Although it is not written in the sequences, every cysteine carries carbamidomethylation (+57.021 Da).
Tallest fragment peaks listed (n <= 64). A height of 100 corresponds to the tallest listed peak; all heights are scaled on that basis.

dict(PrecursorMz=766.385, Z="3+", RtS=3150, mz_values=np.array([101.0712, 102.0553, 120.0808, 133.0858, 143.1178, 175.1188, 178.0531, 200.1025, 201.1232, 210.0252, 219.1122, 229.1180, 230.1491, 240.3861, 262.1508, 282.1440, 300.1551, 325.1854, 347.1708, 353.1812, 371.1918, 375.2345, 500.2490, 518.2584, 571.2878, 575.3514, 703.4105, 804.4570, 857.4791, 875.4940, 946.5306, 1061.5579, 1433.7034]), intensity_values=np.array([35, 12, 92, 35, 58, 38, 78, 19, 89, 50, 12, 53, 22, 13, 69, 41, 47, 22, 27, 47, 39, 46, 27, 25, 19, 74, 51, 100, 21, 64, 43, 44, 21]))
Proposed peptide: EVAAFAQFGSDLDAATQSLLSR
Posterior probability: 99%
Mods: none
Molecular formula: C100H157N27O35
Calculated monoisotopic mass: 2296.1335 Da
Intensity explained: 79%
Marked peaks:
* 101.0712 = immonium Q
* 102.0553 = a(1)
* 120.0808 = immonium F
* 175.1188 = y(1)
* 200.1025 = int AQ
* 201.1232 = a(2)
* 219.1122 = int AF
* 229.1180 = b(2)
* 262.1508 = y(2)
* 282.1440 = b(3)-H2O
* 300.1551 = b(3)
* 347.1708 = int FAQ
* 353.1812 = b(4)-H2O
* 371.1918 = b(4)
* 375.2345 = y(3)
* 500.2490 = b(5)-H2O
* 518.2584 = b(5)
* 571.2878 = b(6)-H2O
* 575.3514 = y(5)
* 703.4105 = y(6)
* 804.4570 = y(7)
* 857.4791 = y(8)-H2O
* 875.4940 = y(8)
* 946.5306 = y(9)
* 1061.5579 = y(10)

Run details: Taxonomy: Macrostomum lignano. Sample conditions: strain: DV1; material: adhesive footprints. Proteins were digested with trypsin. Acquisition details: instrument Q Exactive, fragmentation HCD.